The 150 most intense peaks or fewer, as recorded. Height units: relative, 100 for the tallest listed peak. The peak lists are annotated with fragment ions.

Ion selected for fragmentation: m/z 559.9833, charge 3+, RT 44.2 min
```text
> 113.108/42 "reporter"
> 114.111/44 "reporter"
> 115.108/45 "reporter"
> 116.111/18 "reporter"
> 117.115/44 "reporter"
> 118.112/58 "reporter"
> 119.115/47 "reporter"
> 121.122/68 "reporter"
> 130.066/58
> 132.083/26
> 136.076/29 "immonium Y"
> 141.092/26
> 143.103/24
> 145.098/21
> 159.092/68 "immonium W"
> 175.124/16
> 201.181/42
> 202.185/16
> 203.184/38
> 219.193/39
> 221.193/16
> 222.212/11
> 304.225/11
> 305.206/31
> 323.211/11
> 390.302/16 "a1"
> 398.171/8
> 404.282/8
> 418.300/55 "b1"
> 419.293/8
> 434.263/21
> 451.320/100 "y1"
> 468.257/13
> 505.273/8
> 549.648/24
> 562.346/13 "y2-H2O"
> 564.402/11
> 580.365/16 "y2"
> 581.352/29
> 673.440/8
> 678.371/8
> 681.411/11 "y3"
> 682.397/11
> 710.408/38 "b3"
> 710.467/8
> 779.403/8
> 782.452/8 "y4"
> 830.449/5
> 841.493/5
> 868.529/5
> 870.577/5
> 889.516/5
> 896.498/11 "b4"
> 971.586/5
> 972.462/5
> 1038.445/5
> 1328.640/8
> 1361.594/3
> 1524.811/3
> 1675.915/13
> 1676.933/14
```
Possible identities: {"(+304.21)-LYEWTTEK(+304.21)": 0.99}
Formula: C64[13C]14H120N16[15N]2O22; Error: +2.7 ppm; Bonds covered: 6 of 7; Source protein: DNA damage-binding protein 1 (DDB1, Q16531)

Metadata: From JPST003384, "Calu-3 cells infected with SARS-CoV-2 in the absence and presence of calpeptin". Sample origin: Homo sapiens. Sample conditions: strain: Calu-3; material: cells. Proteolytic enzyme: trypsin. MS/MS acquired on TripleTOF 5600.